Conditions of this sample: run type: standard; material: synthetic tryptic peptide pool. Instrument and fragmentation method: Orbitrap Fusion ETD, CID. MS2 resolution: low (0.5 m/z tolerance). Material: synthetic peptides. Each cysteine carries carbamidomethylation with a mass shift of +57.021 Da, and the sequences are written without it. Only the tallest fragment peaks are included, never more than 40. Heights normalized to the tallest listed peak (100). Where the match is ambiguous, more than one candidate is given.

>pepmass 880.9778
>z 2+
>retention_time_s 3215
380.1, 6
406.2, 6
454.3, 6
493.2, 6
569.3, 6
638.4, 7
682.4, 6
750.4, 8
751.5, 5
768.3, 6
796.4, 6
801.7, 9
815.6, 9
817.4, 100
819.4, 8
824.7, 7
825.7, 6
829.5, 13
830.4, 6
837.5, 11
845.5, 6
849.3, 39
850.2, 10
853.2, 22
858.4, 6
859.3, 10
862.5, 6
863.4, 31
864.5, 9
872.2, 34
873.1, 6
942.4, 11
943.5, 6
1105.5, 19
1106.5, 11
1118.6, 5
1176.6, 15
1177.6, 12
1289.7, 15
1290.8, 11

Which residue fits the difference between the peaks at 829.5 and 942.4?
The spacing of 112.9 matches leucine or isoleucine (L/I), whose residue mass is 113.1.

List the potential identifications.
SATLVLAYLM[Oxidation]LYHHL
P(correct): 99%
Other candidates: n/a

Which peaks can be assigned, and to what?
y3 at 406.2 | b5-H2O at 454.3 | y4 at 569.3 | b7-H2O at 638.4 | y5 at 682.4 | b14^2 at 815.6 | b8 at 819.4 | y6 at 829.5 | y6 13C at 830.4 | y14^2 at 837.5 | precursor-H2O^2 at 872.2 | y7 at 942.4 | y7 13C at 943.5 | y8 at 1105.5 | y8 13C at 1106.5 | y9 at 1176.6 | y9 13C at 1177.6 | y10 at 1289.7 | y10 13C at 1290.8

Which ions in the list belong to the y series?
y3, y4, y5, y6, y7, y8, y9, y10 and y14.

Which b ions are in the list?
b8 and b14.

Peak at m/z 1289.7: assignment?
m/z 1289.7 is due to y10, that is, the last 10 residues (LAYLMLYHHL), charge 1+.